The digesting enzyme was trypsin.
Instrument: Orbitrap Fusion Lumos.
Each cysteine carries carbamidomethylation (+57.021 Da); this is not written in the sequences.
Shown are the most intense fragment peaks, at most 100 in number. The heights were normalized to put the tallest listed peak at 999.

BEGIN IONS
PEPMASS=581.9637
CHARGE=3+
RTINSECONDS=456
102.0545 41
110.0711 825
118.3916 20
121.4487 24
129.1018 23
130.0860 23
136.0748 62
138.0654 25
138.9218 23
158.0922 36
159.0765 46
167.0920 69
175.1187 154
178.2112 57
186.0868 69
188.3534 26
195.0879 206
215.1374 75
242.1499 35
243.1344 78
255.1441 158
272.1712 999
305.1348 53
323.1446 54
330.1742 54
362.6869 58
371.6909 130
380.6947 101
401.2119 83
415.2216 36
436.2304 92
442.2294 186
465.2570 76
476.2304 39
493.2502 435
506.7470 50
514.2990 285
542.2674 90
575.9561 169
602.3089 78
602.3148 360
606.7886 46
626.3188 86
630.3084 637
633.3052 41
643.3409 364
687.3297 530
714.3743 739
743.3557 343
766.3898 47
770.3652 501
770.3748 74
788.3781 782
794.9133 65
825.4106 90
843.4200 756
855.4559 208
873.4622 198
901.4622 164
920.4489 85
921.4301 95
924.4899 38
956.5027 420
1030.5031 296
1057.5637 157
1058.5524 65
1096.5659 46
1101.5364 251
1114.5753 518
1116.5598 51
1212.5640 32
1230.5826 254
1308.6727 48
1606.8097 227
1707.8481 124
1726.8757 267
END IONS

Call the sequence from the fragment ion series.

For the precursor at m/z 581.9637 in charge state 3+, the neutral mass is 1742.869 Da.

y ladder, read from the C-terminal end, beginning with water plus a proton (19.018):
y1 175.1187: +156.1009 = R
y2 272.1712: +97.0525 = P
y3 401.2119: +129.0407 = E
y4 514.2990: +113.0871 = L/I
y5 643.3409: +129.0419 = E
y6 714.3743: +71.0334 = A
y7 843.4200: +129.0457 = E
y8 956.5027: +113.0827 = L/I
y10 1114.5753: +158.0726 = a gap that may be A + S, or G + T (this step gives no order)
y? 1606.8097: +492.2344 = a gap, not read here
Spacing between the final y ion and MH+: 137.07 = H

Beginning at a proton (1.007), read the b ions from the N-terminus:
b2 195.0879: +194.0806 = a gap that may be G + H (this step gives no order)
b3 323.1446: +128.0567 = Q
b4 436.2304: +113.0858 = L/I
b5 493.2502: +57.0198 = G
b6 630.3084: +137.0582 = H
b7 687.3297: +57.0213 = G
b8 788.3781: +101.0484 = T
b9 901.4622: +113.0841 = L/I
b10 1030.5031: +129.0409 = E
b11 1101.5364: +71.0333 = A
b12 1230.5826: +129.0462 = E

b 195.0879 plus y 1606.8097 differs from the neutral mass plus two protons by 57.01 = G

HGQLGHGTLEAELEPR is the matched peptide, and its calculated mass is 1742.870 Da. The ladders do not distinguish L from I.

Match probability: 99%
Labelled peaks:
* 272.1712 = y2
* 110.0711 = H immonium
* 788.3781 = b8
* 843.4200 = y7
* 714.3743 = y6
* 630.3084 = b6
* 687.3297 = b7
* 1114.5753 = y10
* 770.3652 = b8-H2O
* 493.2502 = b5
* 956.5027 = y8
* 643.3409 = y5
* 602.3148 = a6
* 1030.5031 = b10
* 514.2990 = y4
* 1230.5826 = b12
* 1101.5364 = b11
* 1606.8097 = y15
* 195.0879 = b2
* 873.4622 = a9
* 442.2294 = b9-H2O²⁺
* 575.9561 = prec-H2O³⁺
* 901.4622 = b9
* 255.1441 = y2-NH3
* 175.1187 = y1
* 436.2304 = b4
* 825.4106 = y7-H2O
* 542.2674 = b11-H2O²⁺
* 626.3188 = y11²⁺
* 401.2119 = y3
* 243.1344 = internal LE
* 465.2570 = a5
* 215.1374 = internal TL
* 186.0868 = internal GQ
* 167.0920 = a2
* 794.9133 = y15-H2O²⁺
* 323.1446 = b3
* 305.1348 = b3-H2O
* 506.7470 = b10-H2O²⁺
* 766.3898 = y14-H2O²⁺
* 606.7886 = b12-H2O²⁺
* 159.0765 = internal GT
* 1096.5659 = y10-H2O
* 102.0545 = E immonium
* 476.2304 = b5-NH3
* 158.0922 = y1-NH3
* 242.1499 = internal QL
* 1212.5640 = b12-H2O